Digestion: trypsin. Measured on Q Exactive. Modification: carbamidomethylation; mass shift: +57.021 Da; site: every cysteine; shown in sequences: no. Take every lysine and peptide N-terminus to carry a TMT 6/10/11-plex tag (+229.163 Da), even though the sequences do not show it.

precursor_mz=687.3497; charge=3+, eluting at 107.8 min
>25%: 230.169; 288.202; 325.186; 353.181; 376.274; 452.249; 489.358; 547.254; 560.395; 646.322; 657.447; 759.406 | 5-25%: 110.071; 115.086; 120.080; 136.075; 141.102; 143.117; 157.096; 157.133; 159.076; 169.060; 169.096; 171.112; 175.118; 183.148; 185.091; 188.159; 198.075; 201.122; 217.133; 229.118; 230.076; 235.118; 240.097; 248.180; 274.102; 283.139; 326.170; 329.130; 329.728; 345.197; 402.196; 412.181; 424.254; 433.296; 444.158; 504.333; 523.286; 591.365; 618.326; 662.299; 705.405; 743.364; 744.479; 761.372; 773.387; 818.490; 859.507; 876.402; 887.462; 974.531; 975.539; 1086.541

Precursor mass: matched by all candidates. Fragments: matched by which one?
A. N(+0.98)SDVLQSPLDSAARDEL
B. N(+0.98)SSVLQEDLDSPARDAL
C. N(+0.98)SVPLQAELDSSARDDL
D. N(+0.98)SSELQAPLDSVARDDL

A fits best.

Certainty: 99%
Fragment assignments: 547.254 -> b3 | 646.322 -> b4 | 230.169 -> intact tag | 759.406 -> b5 | 761.372 -> y7 | 876.402 -> y8 | 345.197 -> b1 | 1086.541 -> y10 | 618.326 -> a4 | 887.462 -> b6 | 743.364 -> y7-H2O